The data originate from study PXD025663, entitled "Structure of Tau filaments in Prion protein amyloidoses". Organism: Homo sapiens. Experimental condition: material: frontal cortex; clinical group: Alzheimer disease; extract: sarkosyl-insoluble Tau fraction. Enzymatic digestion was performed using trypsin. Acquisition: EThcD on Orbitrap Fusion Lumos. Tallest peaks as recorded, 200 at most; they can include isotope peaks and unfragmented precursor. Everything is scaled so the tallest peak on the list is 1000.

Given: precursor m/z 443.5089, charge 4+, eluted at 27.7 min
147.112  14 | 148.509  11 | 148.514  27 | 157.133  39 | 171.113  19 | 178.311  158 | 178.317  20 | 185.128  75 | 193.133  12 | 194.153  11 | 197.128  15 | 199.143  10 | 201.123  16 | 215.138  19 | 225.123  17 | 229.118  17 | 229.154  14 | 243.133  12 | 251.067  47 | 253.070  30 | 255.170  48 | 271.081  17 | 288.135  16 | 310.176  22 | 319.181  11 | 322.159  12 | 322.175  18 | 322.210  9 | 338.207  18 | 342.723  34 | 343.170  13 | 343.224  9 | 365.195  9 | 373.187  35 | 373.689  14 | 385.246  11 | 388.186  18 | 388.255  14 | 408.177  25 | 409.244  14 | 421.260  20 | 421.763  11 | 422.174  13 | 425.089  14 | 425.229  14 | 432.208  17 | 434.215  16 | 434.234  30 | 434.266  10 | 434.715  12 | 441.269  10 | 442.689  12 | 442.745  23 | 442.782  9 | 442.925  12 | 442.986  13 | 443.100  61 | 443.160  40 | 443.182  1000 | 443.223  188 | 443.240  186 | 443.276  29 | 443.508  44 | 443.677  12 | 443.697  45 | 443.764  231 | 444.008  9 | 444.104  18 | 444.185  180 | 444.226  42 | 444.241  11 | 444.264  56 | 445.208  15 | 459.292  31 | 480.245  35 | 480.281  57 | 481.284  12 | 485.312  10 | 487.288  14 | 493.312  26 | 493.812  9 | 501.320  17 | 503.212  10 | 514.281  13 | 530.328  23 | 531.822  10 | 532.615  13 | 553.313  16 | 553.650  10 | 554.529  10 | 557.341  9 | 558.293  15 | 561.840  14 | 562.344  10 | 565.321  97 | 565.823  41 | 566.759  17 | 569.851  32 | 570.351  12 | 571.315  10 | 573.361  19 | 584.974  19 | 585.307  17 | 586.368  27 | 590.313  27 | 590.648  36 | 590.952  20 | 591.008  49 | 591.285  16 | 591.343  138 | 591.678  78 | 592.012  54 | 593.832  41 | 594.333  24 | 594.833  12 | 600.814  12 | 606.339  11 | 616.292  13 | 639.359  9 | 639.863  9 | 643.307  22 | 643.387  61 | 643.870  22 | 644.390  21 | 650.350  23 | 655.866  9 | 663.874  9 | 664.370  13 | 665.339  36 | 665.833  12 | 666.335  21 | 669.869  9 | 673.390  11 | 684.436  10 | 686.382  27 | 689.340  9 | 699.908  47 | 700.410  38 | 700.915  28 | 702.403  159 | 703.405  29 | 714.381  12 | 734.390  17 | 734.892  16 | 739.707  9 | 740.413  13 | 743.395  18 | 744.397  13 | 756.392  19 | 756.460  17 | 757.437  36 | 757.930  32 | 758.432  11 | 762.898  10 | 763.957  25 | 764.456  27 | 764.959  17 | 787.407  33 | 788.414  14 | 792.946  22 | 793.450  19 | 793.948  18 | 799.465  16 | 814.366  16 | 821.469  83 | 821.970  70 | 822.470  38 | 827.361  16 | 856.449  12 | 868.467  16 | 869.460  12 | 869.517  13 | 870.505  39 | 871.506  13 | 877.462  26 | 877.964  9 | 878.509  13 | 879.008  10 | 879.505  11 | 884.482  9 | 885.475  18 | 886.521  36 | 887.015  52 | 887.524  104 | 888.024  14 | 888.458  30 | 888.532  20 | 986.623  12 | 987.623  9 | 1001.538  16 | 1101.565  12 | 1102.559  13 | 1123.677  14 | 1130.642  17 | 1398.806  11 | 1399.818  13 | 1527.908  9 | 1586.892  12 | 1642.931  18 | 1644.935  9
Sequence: LGAEVYHTLKGVIKDK (very high, 99%)
Monoisotopic mass: 1770.0040 Da
Mass error: +1.4 ppm
Explained intensity: 18%
Bond coverage: 11 of 15
Protein match: Gamma-enolase (ENO2, P09104)
Species: Homo sapiens
Observed mass: 1770.006 Da
Stretches of unproven order: A3-V5, T8-L9, V12-I13
Labelled peaks: 147.112 = y1; 171.113 = b2; 385.246 = y7-18^2+; 443.508 = parent^4+; 485.312 = y4-18; 487.288 = c5; 493.312 = z9^2+; 493.812 = z9^2+ isotope; 501.320 = y9^2+; 553.313 = y15^3+; 553.650 = y15^3+ isotope; 561.840 = z10^2+; 562.344 = z10^2+ isotope; 565.321 = c10^2+; 565.823 = c10^2+ isotope; 569.851 = y10^2+; 570.351 = y10^2+ isotope; 591.008 = parent^3+; 593.832 = c11^2+; 594.333 = c11^2+ isotope; 594.833 = c11^2+ 2nd isotope; 643.387 = z6; 644.390 = z6 isotope; 650.350 = c6; 699.908 = c13^2+; 700.410 = c13^2+ isotope; 700.915 = c13^2+ 2nd isotope; 763.957 = c14^2+; 764.456 = c14^2+ isotope; 764.959 = c14^2+ 2nd isotope; 787.407 = c7; 788.414 = c7 isotope; 792.946 = z14^2+; 793.450 = z14^2+ isotope; 793.948 = z14^2+ 2nd isotope; 821.469 = c15^2+; 821.970 = c15^2+ isotope; 822.470 = c15^2+ 2nd isotope; 986.623 = z9+1; 987.623 = z9+1 isotope; 1001.538 = c9; 1123.677 = z10+1; 1398.806 = c13; 1399.818 = c13 isotope